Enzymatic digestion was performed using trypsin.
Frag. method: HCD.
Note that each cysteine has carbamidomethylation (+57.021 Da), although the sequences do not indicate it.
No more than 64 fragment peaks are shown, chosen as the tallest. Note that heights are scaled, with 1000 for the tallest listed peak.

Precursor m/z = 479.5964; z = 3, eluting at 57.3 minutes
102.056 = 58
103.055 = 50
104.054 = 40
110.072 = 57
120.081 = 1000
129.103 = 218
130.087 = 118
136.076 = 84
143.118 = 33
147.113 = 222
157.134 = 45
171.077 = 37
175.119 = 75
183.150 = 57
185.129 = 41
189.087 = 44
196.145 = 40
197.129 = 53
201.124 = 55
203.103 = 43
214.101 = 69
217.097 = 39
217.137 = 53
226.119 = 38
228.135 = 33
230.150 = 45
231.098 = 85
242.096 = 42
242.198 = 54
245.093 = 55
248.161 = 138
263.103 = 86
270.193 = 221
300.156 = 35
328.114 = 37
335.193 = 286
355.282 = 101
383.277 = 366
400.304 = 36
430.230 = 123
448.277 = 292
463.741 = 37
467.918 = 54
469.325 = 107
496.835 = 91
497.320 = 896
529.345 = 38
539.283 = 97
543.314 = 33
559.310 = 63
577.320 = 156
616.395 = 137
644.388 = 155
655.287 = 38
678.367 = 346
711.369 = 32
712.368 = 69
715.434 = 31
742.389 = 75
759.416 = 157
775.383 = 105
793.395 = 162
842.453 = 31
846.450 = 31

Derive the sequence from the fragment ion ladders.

Precursor (3+) at m/z 479.5964: neutral mass 1435.767 Da.

y-ion series, C-terminus onward, starting at 19.018 (water plus a proton):
y1 147.113: +128.095 = K
y2 248.161: +101.048 = T
y3 335.193: +87.032 = S
y4 448.277: +113.084 = L/I
y5 577.320: +129.043 = E
y6 678.367: +101.047 = T
y7 793.395: +115.028 = D
Subtract the last y ion from the whole peptide (MH+): 643.38 = a gap (residues unknown)

b series, N-terminal residue first, counted from a proton (1.007):
b2 270.193: +269.186 = tentatively L/I + R, order unknown
b3 383.277: +113.084 = L/I
b4 497.320: +114.043 = N
b5 644.388: +147.068 = F
b6 759.416: +115.028 = D

These steps get as far as <269.186>LNFDTELSTK, leaving the gaps open. L is written for L/I.

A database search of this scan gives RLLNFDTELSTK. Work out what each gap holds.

The gap of 269.186 is RL, calculated 269.185.
Whole peptide: calculated 1435.767 Da, measured 1435.767.

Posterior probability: 0.99
Peak identities: y1 (147.113); y2 (248.161); y3 (335.193); y4 (448.277); y5 (577.320); y6 (678.367); y7 (793.395); b2 (270.193); b3 (383.277); b4 (497.320); b5 (644.388); b6 (759.416); y1-H2O (129.103); y1-NH3 (130.087); y2-H2O (230.150); y5-H2O (559.310); y7-H2O (775.383); b6-NH3 (742.389); b7-H2O (842.453); a2 (242.198); a3 (355.282); a4 (469.325); a5 (616.395); int. ST-H2O (171.077); int. ST (189.087); int. LS (201.124); int. TE-CO (203.103); int. LN (228.135); int. TE (231.098); int. FD (263.103); Imm-E (102.056); Imm-F (120.081)